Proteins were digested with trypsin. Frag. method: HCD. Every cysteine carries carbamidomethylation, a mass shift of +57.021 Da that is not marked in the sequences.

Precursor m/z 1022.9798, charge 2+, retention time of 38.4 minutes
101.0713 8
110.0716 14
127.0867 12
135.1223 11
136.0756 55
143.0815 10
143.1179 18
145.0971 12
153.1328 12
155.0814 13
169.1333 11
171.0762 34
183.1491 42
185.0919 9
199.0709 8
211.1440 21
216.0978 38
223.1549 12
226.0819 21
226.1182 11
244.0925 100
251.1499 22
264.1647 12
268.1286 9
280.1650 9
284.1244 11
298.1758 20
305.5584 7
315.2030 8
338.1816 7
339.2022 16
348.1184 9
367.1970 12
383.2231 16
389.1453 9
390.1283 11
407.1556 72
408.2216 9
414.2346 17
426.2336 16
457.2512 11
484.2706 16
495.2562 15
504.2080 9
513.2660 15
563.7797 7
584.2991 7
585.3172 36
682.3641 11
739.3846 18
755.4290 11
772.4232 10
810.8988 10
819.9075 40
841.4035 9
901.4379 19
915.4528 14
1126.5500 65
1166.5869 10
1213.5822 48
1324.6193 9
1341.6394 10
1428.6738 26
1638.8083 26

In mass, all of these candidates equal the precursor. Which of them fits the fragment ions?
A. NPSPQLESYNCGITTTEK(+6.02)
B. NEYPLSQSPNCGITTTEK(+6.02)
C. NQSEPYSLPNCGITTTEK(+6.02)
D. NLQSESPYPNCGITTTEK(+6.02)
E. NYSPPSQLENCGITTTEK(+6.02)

Answer: B

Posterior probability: 0.99
Annotated peaks: 101.0713 (immonium Q) | 135.1223 (y_1-H2O) | 136.0756 (immonium Y) | 153.1328 (y_1) | 183.1491 (PL-CO internal) | 185.0919 (SP internal) | 211.1440 (PL internal) | 216.0978 (a_2) | 226.0819 (b_2-H2O) | 244.0925 (b_2) | 264.1647 (y_2-H2O) | 280.1650 (PLS-H2O internal) | 298.1758 (PLS internal) | 383.2231 (y_3) | 389.1453 (b_3-H2O) | 390.1283 (b_3-NH3) | 407.1556 (b_3) | 426.2336 (PLSQ internal) | 484.2706 (y_4) | 504.2080 (b_4) | 513.2660 (PLSQS internal) | 563.7797 (y_10++) | 585.3172 (y_5) | 755.4290 (y_7) | 810.8988 (y_15-H2O++) | 819.9075 (y_15++) | 901.4379 (y_16++) | 915.4528 (y_8) | 1126.5500 (y_10) | 1213.5822 (y_11) | 1324.6193 (y_12-NH3) | 1341.6394 (y_12) | 1428.6738 (y_13) | 1638.8083 (y_15)